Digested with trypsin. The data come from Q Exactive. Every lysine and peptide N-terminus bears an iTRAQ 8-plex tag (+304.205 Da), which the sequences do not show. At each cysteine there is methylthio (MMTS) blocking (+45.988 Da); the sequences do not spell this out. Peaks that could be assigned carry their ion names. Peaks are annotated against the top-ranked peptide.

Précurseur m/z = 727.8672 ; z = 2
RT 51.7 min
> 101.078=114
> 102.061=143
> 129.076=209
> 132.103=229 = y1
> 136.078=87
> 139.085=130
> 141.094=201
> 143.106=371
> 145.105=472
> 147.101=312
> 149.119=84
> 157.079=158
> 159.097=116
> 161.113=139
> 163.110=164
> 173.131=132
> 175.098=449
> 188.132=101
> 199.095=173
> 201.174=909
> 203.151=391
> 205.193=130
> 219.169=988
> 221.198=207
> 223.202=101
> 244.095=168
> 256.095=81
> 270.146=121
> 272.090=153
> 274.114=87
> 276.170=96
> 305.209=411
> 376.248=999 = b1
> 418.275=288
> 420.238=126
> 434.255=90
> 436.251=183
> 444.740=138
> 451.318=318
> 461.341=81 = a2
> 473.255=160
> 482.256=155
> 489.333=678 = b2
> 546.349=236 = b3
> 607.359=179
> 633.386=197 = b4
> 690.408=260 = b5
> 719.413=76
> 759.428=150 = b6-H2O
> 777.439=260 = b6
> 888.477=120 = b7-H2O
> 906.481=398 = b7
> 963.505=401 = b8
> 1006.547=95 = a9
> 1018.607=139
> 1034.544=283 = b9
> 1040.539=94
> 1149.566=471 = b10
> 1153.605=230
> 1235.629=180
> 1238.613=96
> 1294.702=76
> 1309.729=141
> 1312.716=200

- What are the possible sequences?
  AIGSGSEGADSSL, very strong

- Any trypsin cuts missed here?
  No, none.

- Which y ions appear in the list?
  y1.

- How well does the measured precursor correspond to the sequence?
  m/z calculated: 727.8674. Resulting error: -0.3 ppm.